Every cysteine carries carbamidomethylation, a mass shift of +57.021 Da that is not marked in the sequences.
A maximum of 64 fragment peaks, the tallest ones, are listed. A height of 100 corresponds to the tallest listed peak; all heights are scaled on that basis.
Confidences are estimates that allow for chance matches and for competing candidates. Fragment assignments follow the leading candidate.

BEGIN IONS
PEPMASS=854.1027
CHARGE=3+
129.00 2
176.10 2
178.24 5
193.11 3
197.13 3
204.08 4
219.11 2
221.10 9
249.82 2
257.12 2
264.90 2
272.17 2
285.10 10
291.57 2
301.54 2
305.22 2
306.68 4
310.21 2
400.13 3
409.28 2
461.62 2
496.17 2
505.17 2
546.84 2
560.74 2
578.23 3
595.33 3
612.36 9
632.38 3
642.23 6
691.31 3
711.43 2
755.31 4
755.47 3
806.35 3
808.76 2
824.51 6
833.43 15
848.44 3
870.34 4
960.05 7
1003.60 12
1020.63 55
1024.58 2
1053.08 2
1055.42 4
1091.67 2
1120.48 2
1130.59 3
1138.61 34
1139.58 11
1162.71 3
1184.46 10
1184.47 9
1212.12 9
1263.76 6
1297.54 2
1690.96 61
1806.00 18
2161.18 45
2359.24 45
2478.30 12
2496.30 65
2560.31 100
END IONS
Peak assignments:
y2+ 272.17
y5+ 612.36
y5++ 306.68
y6+ 711.43
y7+ 824.51
y9+ 1020.63
y10+ 1091.67
y11+ 1162.71
y12+ 1263.76
y12++ 632.38
y16+ 1690.96
y17+ 1806.00
y18++ 960.05
y21+ 2161.18
y22++ 1138.61
y23++ 1212.12
b2+ 285.10
b3+ 400.13
b6+ 642.23
b7+ 755.31
b8+ 870.34
b10+ 1055.42
b11+ 1184.46
b12+ 1297.54
y5-NH3+ 595.33
y9-NH3+ 1003.60
y23-CH4SO+ 2359.24
b2-CH4SO+ 221.10
b5-H2O+ 496.17
b6-CH4SO+ 578.23
b8-CH4SO+ 806.35
p-NH3+++ 848.44
p+ 2560.31
internal PV 197.13
internal PVL 310.21
internal PVLV 409.28
Call: HM(ox)DGGQIDGQEITAAPVLVPSRPR
Reliability: 99%
Modifications: oxidation on M2 | Monoisotopic mass: 2559.2864 Da | Precursor error: -0.0 ppm | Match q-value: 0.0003 | From protein: RNA-binding protein with serine-rich domain 1-A-like isoform X1 (LOC113498912, A0A7E5W2Y7) | Protein positions: 209-232 | Species: Trichoplusia ni | Residues the ladder does not order: G4-Q6, G9-Q10, P16-V17, P20-R22, P23-R24

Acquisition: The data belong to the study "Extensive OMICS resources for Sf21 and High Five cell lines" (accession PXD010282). Species listed for the study: Spodoptera frugiperda and Trichoplusia ni. The sample: strain: High Five; material: cells; extract: tryptic peptides, high pH reversed-phase prefractionated; method: MaxQuant Andromeda peak list, HCD FTMS. Digestion protease: trypsin. Peaks come from MaxQuant's processed lists, in which most multiply charged fragments are given as 1+.